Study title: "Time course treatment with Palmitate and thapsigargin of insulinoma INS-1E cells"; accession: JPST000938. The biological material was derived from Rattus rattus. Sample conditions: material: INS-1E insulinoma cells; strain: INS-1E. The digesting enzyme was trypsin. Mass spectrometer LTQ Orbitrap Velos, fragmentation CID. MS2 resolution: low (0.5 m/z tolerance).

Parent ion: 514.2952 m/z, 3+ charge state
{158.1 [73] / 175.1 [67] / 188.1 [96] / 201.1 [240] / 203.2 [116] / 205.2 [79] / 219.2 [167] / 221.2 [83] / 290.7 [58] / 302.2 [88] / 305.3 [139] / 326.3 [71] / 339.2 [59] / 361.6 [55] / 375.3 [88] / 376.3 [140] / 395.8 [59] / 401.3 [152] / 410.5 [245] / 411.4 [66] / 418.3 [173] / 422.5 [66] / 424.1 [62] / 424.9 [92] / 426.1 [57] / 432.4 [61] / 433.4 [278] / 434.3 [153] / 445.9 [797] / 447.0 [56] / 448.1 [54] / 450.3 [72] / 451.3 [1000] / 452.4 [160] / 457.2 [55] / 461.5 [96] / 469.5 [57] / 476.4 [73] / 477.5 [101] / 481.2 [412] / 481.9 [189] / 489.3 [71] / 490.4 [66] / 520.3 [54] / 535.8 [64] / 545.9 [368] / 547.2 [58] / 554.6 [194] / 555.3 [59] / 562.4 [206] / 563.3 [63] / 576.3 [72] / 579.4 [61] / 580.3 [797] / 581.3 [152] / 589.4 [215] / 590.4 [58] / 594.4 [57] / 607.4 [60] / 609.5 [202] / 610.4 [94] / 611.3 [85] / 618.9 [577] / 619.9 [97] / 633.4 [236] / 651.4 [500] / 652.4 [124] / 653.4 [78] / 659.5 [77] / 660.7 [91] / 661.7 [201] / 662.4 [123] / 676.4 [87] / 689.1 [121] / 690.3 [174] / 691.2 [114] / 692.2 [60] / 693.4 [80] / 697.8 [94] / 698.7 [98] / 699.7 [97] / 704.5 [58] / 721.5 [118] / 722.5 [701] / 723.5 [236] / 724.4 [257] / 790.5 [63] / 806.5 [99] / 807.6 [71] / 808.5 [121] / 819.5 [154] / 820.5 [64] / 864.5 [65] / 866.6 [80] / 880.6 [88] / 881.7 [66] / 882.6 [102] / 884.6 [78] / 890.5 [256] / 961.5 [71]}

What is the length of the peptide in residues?
The peptide has 9 residues.

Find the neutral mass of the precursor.
Multiplying (m/z − 1.00728) by 3 gives a neutral mass of 1539.864 Da.

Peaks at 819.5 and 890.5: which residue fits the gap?
Gap of 71.0 observed, consistent with residue mass 71.0 for alanine (A).

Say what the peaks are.
  451.3 y1
  580.3 y2
  445.9 b6 2+
  722.5 y4
  651.4 y3
  481.2 b7 2+
  545.9 b8 2+
  433.4 b1 or y1-H2O
  890.5 b6
  410.5 b5 2+
  633.4 y3-H2O
  723.5 y4 13C
  589.4 b3
  562.4 y2-H2O
  452.4 y1 13C
  819.5 b5
  401.3 b5-H2O 2+
  581.3 y2 13C
  652.4 y3 13C
  961.5 b7
  820.5 b5 13C
  290.7 y2 2+
  590.4 b3 13C
  704.5 y4-H2O

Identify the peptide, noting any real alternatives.
[iTRAQ8plex]-QGVTEAAEK[iTRAQ8plex]
Est. probability: 99%

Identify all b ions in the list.
b3, b5, b6, b7 and b8.